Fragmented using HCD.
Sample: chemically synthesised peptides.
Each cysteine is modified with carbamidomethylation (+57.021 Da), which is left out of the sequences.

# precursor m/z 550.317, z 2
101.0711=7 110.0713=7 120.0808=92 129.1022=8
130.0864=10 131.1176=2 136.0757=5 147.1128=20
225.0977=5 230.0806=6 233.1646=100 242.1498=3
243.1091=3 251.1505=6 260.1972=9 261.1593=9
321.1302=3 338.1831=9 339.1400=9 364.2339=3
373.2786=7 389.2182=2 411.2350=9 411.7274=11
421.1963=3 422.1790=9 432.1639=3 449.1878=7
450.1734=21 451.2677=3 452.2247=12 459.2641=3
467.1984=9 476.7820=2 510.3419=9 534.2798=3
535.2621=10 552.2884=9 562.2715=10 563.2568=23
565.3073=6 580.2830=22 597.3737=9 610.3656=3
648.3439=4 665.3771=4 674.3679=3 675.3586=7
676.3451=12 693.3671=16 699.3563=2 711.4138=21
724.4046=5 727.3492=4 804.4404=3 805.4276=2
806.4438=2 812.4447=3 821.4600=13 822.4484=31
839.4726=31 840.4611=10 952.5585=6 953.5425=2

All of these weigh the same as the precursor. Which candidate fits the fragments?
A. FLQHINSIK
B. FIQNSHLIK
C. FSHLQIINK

The answer is FIQNSHLIK, option B.

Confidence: near certain
Fragment matches: 101.0711 imm. Q | 110.0713 imm. H | 120.0808 imm. F | 129.1022 y1-H2O | 130.0864 y1-NH3 | 147.1128 y1 | 225.0977 SH internal | 233.1646 a2 | 242.1498 IQ internal | 243.1091 QN internal | 251.1505 HL internal | 260.1972 y2 | 261.1593 b2 | 321.1302 NSH-H2O internal | 338.1831 SHL internal | 339.1400 NSH internal | 364.2339 HLI internal | 373.2786 y3 | 389.2182 b3 | 411.2350 y7-H2O 2+ | 411.7274 y7-NH3 2+ | 451.2677 SHLI internal | 452.2247 NSHL internal | 467.1984 QNSH internal | 476.7820 y8 2+ | 510.3419 y4 | 597.3737 y5 | 699.3563 a6 | 711.4138 y6 | 727.3492 b6 | 821.4600 y7-H2O | 822.4484 y7-NH3 | 839.4726 y7 | 952.5585 y8